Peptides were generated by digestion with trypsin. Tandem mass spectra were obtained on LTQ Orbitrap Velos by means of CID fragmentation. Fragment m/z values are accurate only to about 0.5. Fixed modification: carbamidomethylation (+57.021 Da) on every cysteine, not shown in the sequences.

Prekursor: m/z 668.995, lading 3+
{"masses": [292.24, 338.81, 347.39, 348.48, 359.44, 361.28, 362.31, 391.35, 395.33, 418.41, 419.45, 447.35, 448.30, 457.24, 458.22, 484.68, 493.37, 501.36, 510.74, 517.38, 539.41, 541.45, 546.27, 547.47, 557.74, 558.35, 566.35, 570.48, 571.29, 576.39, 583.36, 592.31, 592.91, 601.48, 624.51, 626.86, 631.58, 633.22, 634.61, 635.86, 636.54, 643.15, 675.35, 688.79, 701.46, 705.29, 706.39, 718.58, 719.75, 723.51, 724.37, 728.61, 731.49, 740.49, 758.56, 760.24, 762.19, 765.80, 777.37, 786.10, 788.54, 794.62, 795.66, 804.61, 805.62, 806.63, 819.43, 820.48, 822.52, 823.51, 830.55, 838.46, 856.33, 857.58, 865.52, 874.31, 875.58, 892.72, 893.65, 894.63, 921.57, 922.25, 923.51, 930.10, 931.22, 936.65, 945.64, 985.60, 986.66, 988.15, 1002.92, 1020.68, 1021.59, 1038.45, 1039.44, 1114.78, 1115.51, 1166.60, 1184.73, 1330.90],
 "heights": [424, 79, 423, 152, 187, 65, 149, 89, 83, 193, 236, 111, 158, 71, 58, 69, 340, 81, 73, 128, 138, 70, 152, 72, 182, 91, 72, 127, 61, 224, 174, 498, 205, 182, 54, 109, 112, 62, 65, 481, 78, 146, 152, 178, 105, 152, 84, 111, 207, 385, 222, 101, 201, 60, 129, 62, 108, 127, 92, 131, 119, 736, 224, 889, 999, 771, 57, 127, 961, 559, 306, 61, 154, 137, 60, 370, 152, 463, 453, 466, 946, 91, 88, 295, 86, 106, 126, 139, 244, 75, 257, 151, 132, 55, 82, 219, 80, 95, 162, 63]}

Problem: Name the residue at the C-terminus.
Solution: Residue: lysine (K).

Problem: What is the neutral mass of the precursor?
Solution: 2003.963 Da, from (m/z − 1.00728) × 3.

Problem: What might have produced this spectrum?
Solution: VCGGTTFVYQSSSNVATVK (0.99)

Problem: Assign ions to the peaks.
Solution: 347.39 y3, 418.41 y4, 457.24 b5-H2O, 493.37 b9++, 517.38 y5, 558.35 b6-H2O, 576.39 b6, 592.31 y11++, 631.58 y6, 718.58 y7, 723.51 b7, 724.37 b7 isotope, 788.54 y8-NH3, 794.62 b15++, 805.62 y8, 822.52 b8, 823.51 b8 isotope, 875.58 y9-NH3, 892.72 y9, 930.10 b18++, 985.60 b9, 1020.68 y10